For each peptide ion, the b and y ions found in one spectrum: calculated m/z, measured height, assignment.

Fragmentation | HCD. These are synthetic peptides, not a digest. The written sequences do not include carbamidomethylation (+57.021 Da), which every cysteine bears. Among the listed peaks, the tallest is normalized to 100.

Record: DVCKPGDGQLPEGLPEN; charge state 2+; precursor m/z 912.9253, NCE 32
133.061:3 y1
215.103:2 b2
262.103:6 y2
359.156:100 y3
375.133:6 b3
472.240:2 y4
479.208:1 b9^2
503.228:1 b4
529.262:1 y5
535.750:1 b10^2
600.281:1 b5
657.302:1 b6
677.309:1 b13^2
755.357:10 y7
772.329:4 b7
868.441:3 y8
957.409:3 b9
1070.494:9 b10
1167.546:1 b11
1168.548:1 y11
1296.589:1 b12
1322.622:1 y13
1353.610:2 b13
1466.694:3 b14

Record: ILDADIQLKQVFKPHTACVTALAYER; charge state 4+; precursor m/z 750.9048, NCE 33
175.119:60 y1
227.175:100 b2
342.202:20 b3
467.225:19 y3
528.266:17 b5
538.262:47 y4
577.287:6 y10^2
651.346:37 y5
696.340:11 y12^2
722.383:24 y6
744.737:8 y19^3
744.867:54 y13^2
769.409:8 b7
808.914:17 y14^2
823.431:52 y7
825.118:15 y21^3
882.448:27 y15^2
887.139:17 y23^3
922.499:27 y8
925.481:98 y24^3
963.176:41 y25^3
996.012:26 y17^2
1060.059:29 y18^2
1082.530:30 y9
1116.602:23 y19^2
1153.567:26 y10
1175.633:10 b21^2
1254.615:24 y11
1391.674:14 y12
1488.726:35 y13

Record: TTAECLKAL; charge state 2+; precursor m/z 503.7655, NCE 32
132.102:46 y1
203.103:68 b2
203.139:30 y2
302.678:5 y5^2
331.234:54 y3
367.199:7 y6^2
402.718:6 y7^2
444.318:22 y4
453.242:6 y8^2
604.349:45 y5
733.391:38 y6
804.428:100 y7
875.429:15 b8
905.476:14 y8